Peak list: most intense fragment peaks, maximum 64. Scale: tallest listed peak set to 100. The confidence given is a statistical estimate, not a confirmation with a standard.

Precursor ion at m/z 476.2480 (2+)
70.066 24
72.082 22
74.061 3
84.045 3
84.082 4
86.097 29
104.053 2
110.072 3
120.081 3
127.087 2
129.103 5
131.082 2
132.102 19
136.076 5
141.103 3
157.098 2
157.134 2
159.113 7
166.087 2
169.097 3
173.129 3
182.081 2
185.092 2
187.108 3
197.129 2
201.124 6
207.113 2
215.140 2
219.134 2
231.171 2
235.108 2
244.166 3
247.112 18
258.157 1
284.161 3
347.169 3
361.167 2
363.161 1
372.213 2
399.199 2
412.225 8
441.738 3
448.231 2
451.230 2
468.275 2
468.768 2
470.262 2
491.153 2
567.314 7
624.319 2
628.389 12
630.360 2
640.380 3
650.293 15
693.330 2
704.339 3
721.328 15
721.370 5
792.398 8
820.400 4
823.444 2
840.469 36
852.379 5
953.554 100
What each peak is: y1 132.102; y2 231.171; b2 169.097; b5 448.231; b7 650.293; b8 721.328; b8^2+ 361.167; b9 820.400; a2 141.103; a8 693.330; a9 792.398; imm(P) 70.066; imm(V) 72.082; imm(L/I) 86.097; imm(H) 110.072
Leading candidate: APAAHSDAVL (95%)
Modifications: none
Elemental formula: C41H66N12O14
Monoisotopic mass: 950.4821 Da
Matched intensity: 34%
Source protein: Rab3 GTPase-activating protein catalytic subunit (RAB3GAP1, Q15042)
Protein positions: 131-140
Taxon: Homo sapiens

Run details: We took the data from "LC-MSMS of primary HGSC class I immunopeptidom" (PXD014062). The sample originates from Homo sapiens. Experimental condition: material: ovarian tumor tissue; clinical group: high-grade serous ovarian carcinoma; extract: MHC class I immunoprecipitated peptides (W6/32). Take into account that no protease digestion was applied to these peptides. Spectrometer: Q Exactive HF.